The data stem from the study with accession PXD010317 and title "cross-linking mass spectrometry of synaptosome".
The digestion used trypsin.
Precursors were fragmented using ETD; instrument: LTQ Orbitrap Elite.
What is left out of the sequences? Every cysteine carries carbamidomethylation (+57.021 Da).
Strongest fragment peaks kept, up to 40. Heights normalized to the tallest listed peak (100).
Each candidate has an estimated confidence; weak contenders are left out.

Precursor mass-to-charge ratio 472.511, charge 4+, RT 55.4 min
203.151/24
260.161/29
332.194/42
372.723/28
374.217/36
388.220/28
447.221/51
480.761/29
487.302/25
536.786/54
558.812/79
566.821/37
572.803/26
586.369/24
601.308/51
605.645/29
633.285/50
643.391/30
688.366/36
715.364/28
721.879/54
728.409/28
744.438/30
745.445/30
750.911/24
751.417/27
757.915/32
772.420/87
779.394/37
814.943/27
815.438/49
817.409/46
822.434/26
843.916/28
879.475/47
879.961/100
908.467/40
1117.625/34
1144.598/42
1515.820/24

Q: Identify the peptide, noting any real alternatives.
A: IEQGIVDRSETGVLDKK 0.99

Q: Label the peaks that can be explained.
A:
c2 260.161
z7++ 372.723
z3 374.217
c3 388.220
z9++ 480.761
z4 487.302
z10++ 558.812
c10++ 572.803
z5 586.369
z6 643.391
z7 744.438
z7+H 745.445
z14++ 750.911
z14++ isotope 751.417
c14++ 757.915
c7 772.420
z15++ 814.943
z15++ isotope 815.438
c16++ 879.475
z10+H 1117.625
c10 1144.598

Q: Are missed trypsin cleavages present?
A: 2, after R8 and K16.

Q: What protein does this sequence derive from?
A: Volume-regulated anion channel subunit LRRC8A (Lrrc8a, Q80WG5), residues 219 to 235.

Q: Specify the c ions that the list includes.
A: c2, c3, c7, c10, c14 and c16.

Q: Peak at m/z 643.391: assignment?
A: m/z 643.391 is z6: the last 6 residues (GVLDKK), charge 1+.